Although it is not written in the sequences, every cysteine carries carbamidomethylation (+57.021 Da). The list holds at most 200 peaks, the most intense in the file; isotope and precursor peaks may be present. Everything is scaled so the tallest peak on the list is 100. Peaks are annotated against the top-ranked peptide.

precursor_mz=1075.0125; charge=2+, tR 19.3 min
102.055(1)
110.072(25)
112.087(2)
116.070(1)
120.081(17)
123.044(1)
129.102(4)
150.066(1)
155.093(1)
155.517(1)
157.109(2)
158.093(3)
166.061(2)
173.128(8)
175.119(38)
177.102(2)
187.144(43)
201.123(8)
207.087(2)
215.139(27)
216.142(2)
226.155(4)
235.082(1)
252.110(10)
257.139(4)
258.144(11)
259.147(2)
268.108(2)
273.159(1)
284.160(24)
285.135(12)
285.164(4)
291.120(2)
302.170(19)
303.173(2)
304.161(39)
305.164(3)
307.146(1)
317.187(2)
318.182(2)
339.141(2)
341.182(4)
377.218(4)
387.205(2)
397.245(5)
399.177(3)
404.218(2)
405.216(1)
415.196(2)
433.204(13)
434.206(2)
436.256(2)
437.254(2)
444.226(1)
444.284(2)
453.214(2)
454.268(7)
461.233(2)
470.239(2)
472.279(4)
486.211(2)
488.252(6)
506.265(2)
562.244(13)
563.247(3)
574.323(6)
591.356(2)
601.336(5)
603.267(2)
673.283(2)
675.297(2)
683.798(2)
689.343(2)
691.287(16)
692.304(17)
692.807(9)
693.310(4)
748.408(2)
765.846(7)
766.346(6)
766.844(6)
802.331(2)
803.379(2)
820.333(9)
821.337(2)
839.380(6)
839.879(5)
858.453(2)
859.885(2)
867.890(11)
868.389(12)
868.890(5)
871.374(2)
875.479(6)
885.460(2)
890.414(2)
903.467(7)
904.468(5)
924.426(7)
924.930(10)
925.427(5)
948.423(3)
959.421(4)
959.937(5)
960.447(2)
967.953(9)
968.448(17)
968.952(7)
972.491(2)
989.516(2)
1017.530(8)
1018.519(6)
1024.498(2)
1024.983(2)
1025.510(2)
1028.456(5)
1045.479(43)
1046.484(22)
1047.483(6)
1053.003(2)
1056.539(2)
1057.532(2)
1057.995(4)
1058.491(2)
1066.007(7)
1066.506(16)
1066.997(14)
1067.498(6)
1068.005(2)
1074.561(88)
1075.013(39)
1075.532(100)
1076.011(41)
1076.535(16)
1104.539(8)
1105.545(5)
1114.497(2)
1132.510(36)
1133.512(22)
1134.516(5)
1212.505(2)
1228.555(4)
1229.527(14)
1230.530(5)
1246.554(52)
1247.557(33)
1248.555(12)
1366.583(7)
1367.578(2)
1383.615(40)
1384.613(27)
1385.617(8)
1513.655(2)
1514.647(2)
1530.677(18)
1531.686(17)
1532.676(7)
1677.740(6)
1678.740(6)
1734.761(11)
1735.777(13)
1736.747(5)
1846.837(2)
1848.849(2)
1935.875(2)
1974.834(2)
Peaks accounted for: 102.055 (imm. E) | 110.072 (imm. H) | 112.087 (imm. R-NH3) | 120.081 (imm. F) | 157.109 (y1-H2O) | 158.093 (y1-NH3) | 173.128 (internal LS-CO) | 175.119 (y1) | 187.144 (a2) | 201.123 (internal LS) | 215.139 (b2) | 216.142 (b2 13C) | 226.155 (internal PK) | 252.110 (internal HN) | 257.139 (internal FH-CO) | 258.144 (internal KE) | 259.147 (internal KE 13C) | 284.160 (b3-H2O) | 285.135 (internal FH) | 285.164 (b3-H2O 13C) | 302.170 (b3) | 303.173 (b3 13C) | 304.161 (y2) | 305.164 (y2 13C) | 318.182 (internal LGF) | 339.141 (internal HNS) | 397.245 (b4-H2O) | 399.177 (internal FHN) | 405.216 (internal SLGF) | 415.196 (y3-H2O) | 433.204 (y3) | 434.206 (y3 13C) | 444.284 (a5) | 454.268 (b5-H2O) | 472.279 (b5) | 486.211 (internal FHNS) | 562.244 (y4) | 563.247 (y4 13C) | 601.336 (b6-H2O) | 673.283 (y5-H2O) | 683.798 (y11-NH3^2+) | 691.287 (y5) | 692.304 (y11^2+) | 692.807 (y11^2+ 13C) | 693.310 (y11^2+ 13C2) | 748.408 (b7-H2O) | 765.846 (y12^2+) | 766.346 (y12^2+ 13C) | 766.844 (y12^2+ 13C2) | 802.331 (y6-H2O) | 820.333 (y6) | 821.337 (y6 13C) | 839.380 (y13^2+) | 839.879 (y13^2+ 13C) | 867.890 (y14^2+) | 868.389 (y14^2+ 13C) | 868.890 (y14^2+ 13C2) | 875.479 (a8) | 885.460 (b8-H2O) | 903.467 (b8) | 904.468 (b8 13C) | 924.426 (y15^2+) | 924.930 (y15^2+ 13C) | 925.427 (y15^2+ 13C2) | 948.423 (y7) | 959.421 (y16-NH3^2+) | 967.953 (y16^2+) | 968.448 (y16^2+ 13C) | 968.952 (y16^2+ 13C2) | 989.516 (a9) | 1017.530 (b9) | 1024.498 (y17^2+) | 1028.456 (y8-NH3) | 1045.479 (y8) | 1046.484 (y8 13C) | 1047.483 (y8 13C2) | 1066.007 (prec-H2O^2+) | 1066.506 (prec-NH3^2+) | 1075.013 (prec^2+) | 1104.539 (b10) | 1105.545 (b10 13C) | 1114.497 (y9-H2O) | 1132.510 (y9) | 1133.512 (y9 13C) | 1134.516 (y9 13C2) | 1228.555 (y10-H2O) | 1229.527 (y10-NH3) | 1230.530 (y10-NH3 13C) | 1246.554 (y10) | 1247.557 (y10 13C) | 1248.555 (y10 13C2) | 1366.583 (y11-NH3) | 1367.578 (y11-NH3 13C) | 1383.615 (y11) | 1384.613 (y11 13C) | 1385.617 (y11 13C2) | 1513.655 (y12-NH3) | 1514.647 (y12-NH3 13C) | 1530.677 (y12) | 1531.686 (y12 13C) | 1677.740 (y13) | 1678.740 (y13 13C) | 1734.761 (y14) | 1735.777 (y14 13C)
Candidate peptides:
1. TLSLGFFHNSPKEEEEER: confident
PTMs: none
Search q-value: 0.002
Protein match: NACHT, LRR and PYD domains-containing protein 3 (Nlrp3, Q8R4B8)
Precursor neutral mass: 2148.010 Da

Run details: Organism of origin: Mus musculus. Protease for the digest: trypsin. Instrument and fragmentation method: Q Exactive HF, HCD.